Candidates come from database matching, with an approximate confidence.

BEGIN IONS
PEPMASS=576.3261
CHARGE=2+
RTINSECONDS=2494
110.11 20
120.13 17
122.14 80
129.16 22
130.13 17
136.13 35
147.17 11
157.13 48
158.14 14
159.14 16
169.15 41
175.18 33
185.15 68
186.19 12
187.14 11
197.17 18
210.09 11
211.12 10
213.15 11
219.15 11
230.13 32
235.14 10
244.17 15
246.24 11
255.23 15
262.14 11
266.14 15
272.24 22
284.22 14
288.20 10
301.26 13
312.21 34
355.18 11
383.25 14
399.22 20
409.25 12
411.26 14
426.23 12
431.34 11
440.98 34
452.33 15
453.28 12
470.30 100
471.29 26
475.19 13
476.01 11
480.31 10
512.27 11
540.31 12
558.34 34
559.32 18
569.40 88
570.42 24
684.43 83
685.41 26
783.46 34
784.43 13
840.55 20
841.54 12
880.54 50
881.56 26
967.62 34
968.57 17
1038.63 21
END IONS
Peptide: IASPVDVPTPR [99%]
Modified residues: none
Elemental formula: C51H86N14O16
Calculated monoisotopic mass: 1150.6346 Da
Mass error: +2.6 ppm
Measured neutral mass: 1150.638 Da
Residues the ladder does not order: P8-P10
Peaks accounted for:
y1	175.18
y4	470.30
y5	569.40
y6	684.43
y7	783.46
y8	880.54
y8^2+	440.98
y9	967.62
y10	1038.63
b2	185.15
y4-H2O	452.33
a3	244.17
a2 or y1-H2O	157.13
y2-NH3 or b3-NH3	255.23
y2 or b3	272.24
y4 isotope	471.29
y5 isotope	570.42
y6 isotope	685.41
y7 isotope	784.43
y8 isotope	881.56
y9 isotope	968.57

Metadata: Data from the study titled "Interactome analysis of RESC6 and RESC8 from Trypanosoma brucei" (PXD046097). Material from Trypanosoma brucei was analysed. Enzyme: trypsin. Fragmentation: HCD; instrument: Orbitrap Fusion Lumos. Low-resolution MS/MS; allow 0.5 m/z on fragment masses.